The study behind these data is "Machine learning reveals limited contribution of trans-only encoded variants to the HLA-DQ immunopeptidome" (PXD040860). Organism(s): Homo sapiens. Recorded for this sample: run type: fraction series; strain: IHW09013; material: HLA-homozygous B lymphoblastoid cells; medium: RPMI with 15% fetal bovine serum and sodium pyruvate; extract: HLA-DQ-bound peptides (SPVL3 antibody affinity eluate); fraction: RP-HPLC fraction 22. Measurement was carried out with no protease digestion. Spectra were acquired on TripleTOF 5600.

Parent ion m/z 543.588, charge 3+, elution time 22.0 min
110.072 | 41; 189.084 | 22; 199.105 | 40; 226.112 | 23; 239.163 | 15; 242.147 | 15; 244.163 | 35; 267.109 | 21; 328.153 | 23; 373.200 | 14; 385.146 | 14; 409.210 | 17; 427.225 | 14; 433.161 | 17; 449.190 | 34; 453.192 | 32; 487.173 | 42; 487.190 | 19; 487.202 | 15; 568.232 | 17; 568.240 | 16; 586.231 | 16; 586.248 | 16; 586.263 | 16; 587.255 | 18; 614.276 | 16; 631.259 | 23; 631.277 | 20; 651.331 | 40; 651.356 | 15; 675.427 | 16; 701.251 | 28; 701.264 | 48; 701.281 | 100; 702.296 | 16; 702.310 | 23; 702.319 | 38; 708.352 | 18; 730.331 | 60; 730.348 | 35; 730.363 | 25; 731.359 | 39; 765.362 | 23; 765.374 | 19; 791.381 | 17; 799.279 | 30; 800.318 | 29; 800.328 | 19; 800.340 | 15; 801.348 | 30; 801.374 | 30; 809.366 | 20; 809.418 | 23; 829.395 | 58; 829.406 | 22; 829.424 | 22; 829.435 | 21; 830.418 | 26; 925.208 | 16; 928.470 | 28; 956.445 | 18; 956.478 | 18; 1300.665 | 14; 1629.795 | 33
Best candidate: TPEVTCVVVDVSHED - confident
Modifications: none
Formula: C68H109N17O27S
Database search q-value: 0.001
Residues whose order the peaks leave open: T1-P2, T5-C6, S12-D15
Ions assigned: 110.072 = H immonium; 199.105 = b2; 328.153 = b3; 409.210 = b4-H2O; 427.225 = b4; 487.173 = y4; 568.240 = y5-H2O; 586.248 = y5; 631.277 = b6; 651.331 = y12++; 701.281 = y6; 702.296 = y6 iso1; 730.348 = b7; 800.340 = y7; 829.406 = b8; 928.470 = b9